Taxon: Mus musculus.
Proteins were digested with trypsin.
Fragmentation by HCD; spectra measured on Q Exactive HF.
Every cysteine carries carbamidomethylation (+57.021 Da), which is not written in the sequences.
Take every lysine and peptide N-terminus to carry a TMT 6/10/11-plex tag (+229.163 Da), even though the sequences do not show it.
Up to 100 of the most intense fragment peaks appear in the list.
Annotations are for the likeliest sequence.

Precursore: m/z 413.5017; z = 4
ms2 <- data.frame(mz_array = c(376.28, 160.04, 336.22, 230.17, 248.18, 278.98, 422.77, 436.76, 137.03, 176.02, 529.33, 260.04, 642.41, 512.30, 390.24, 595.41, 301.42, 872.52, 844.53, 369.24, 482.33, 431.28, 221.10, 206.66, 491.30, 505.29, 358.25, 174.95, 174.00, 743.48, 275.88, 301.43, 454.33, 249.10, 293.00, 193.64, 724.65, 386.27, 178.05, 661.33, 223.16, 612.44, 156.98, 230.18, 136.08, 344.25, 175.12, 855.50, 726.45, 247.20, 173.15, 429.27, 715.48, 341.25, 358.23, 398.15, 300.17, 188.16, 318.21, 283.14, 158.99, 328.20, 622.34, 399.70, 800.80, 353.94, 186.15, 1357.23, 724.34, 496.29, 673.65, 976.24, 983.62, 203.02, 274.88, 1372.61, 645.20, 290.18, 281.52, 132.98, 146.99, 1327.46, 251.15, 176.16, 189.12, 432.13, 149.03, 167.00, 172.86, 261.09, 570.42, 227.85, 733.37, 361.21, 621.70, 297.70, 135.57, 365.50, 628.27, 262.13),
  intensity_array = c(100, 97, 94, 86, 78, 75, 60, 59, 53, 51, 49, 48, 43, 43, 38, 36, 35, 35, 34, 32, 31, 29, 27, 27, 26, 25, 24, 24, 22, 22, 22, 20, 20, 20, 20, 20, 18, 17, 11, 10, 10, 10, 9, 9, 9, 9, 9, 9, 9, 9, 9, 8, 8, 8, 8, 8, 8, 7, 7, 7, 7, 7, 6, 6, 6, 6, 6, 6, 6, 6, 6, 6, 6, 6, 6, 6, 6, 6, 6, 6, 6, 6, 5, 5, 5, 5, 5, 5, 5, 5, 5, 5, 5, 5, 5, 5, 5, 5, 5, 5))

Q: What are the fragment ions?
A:
- y1, 376.28
- cleaved tag, 230.17
- b5++, 436.76
- y2, 529.33
- y3, 642.41
- y2-NH3, 512.30
- y4++, 390.24
- b3-NH3, 595.41
- b5, 872.52
- a5, 844.53
- b2-NH3, 482.33
- b6++, 505.29
- b4, 743.48
- b1++, 193.64
- b1, 386.27
- b3, 612.44
- b5-NH3, 855.50
- b4-NH3, 726.45
- a4, 715.48
- internal-MEH, 398.15
- b6-H2O++, 496.29

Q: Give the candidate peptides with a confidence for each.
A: {"RILMEHIH(+15.99)K": "probable, 90%"}

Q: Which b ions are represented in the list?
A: b1, b3, b4, b5 and b6.

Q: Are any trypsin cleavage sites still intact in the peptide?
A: 1 left uncut: after R1.

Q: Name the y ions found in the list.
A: y1, y2, y3 and y4.

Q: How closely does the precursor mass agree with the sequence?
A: -1.7 ppm, based on a calculated m/z of 413.5024.